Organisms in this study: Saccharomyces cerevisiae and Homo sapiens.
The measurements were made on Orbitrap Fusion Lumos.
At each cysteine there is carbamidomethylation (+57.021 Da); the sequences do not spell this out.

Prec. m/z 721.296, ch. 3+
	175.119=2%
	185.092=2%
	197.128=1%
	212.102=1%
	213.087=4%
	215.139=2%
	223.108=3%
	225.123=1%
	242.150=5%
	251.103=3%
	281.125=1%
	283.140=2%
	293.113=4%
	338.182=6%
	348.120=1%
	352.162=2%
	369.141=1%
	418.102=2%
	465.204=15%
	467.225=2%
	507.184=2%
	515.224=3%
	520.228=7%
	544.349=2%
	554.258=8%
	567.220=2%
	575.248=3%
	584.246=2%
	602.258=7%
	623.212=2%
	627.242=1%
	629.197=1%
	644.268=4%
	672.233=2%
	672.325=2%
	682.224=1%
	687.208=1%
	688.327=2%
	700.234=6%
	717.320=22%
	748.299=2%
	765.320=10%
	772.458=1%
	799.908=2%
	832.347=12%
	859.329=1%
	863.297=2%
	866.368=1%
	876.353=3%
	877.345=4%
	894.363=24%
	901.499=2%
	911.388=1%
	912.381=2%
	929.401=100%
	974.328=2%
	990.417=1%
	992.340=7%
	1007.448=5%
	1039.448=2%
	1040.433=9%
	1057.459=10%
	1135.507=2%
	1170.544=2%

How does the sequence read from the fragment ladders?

The precursor's neutral mass is 2160.866 Da, given m/z 721.296 and charge 3+.

y ladder from the C-terminus, baseline water + proton = 19.018:
y1 175.119: +156.101 = R
y2 338.182: +163.063 = Y
y3 467.225: +129.043 = E
y4 554.258: +87.033 = S
y5 717.320: +163.062 = Y
y6 832.347: +115.027 = D
y7 929.401: +97.054 = P
y8 1057.459: +128.058 = Q
y9 1170.544: +113.085 = L/I
MH+ - last y ion: 991.33 = residues left unassigned

b ions read from the N-terminal end; the starting point is a proton (1.007):
b2 251.103: +250.096 = a gap consistent with S + Y
b3 418.102: +166.999 = S(+79.97)
b5 629.197: +211.095 = a gap consistent with N + P
b6 700.234: +71.037 = A
b7 863.297: +163.063 = Y
b8 992.340: +129.043 = E

Partial sequence: [250.096]S[Phospho][211.095]AYELQPDYSEYR. L stands for leucine or isoleucine, which have the same mass.

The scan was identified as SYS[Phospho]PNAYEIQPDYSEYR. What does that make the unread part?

SY accounts for the 250.096 gap (calc. 250.095).
PN accounts for the 211.095 gap (calc. 211.096).
Peptide mass: 2160.868 Da (calculated).

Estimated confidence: 0.95
Fragment assignments:
y1 175.12
int. PD-28 185.09
int. PN 212.10
int. PD 213.09
a2 223.11
int. IQ 242.15
b2 251.10
int. PNA 283.14
int. YE 293.11
y2 338.18
b3 418.10
y7^2 465.20
y3 467.23
y8-18^2 520.23
y4 554.26
int. PNAYE 575.25
b6-98 602.26
b5 629.20
a6 672.23
b6-18 682.22
int. PNAYEI 688.33
b6 700.23
y5 717.32
b7-98 765.32
y6 832.35
b7 863.30
b8-98 894.36
y7-18 911.39
y7-17 912.38
y7 929.40
b8-18 974.33
b8 992.34
b9-98 1007.45
y8-18 1039.45
y8-17 1040.43
y8 1057.46
b10-98 1135.51
y9 1170.54